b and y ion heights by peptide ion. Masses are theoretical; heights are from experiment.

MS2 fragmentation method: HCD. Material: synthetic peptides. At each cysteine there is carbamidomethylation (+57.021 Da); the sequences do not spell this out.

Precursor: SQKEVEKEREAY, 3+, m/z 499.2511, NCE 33
[182.081, 64] "y1+", [216.098, 26] "b2+", [253.118, 10] "y2+", [344.193, 3] "b3+", [398.203, 17] "y6++",
[473.235, 15] "b4+", [512.259, 11] "y8++", [538.262, 17] "y4+", [572.304, 8] "b5+", [576.780, 30] "y9++",
[622.318, 9] "b10++", [640.828, 100] "y10++", [657.836, 11] "b11++", [667.305, 56] "y5+", [701.346, 7] "b6+",
[795.400, 48] "y6+", [924.442, 29] "y7+", [1023.511, 20] "y8+", [1152.553, 12] "y9+"

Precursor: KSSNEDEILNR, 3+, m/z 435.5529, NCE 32
[175.119, 19] "y1+", [201.627, 2] "y3++", [216.134, 3] "b2+", [258.169, 2] "y4++", [289.162, 27] "y2+",
[303.166, 2] "b3+", [402.246, 100] "y3+", [417.209, 6] "b4+", [515.330, 34] "y4+", [546.252, 10] "b5+",
[644.373, 13] "y5+", [661.279, 16] "b6+", [759.400, 4] "y6+", [790.321, 16] "b7+", [903.405, 2] "b8+"

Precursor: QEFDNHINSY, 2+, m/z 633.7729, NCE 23
[182.081, 63] "y1+", [258.108, 50] "b2+", [269.113, 100] "y2+", [383.156, 37] "y3+", [386.156, 4] "b6++",
[405.177, 8] "b3+", [442.698, 3] "b7++", [499.720, 22] "b8++", [505.222, 17] "y8++", [543.236, 35] "b9++",
[633.299, 52] "y5+", [747.342, 26] "y6+", [771.306, 12] "b6+", [862.369, 43] "y7+", [884.390, 28] "b7+",
[998.433, 19] "b8+", [1009.437, 97] "y8+", [1138.480, 15] "y9+"

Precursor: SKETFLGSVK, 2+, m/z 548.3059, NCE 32
[147.113, 11] "y1+", [216.134, 34] "b2+", [246.181, 5] "y2+", [333.213, 5] "y3+", [345.177, 15] "b3+",
[390.235, 18] "y4+", [446.225, 3] "b4+", [503.319, 13] "y5+", [504.790, 12] "y9++", [593.293, 2] "b5+",
[650.387, 17] "y6+", [706.377, 2] "b6+", [751.435, 46] "y7+", [850.430, 3] "b8+", [880.477, 100] "y8+",
[949.499, 2] "b9+"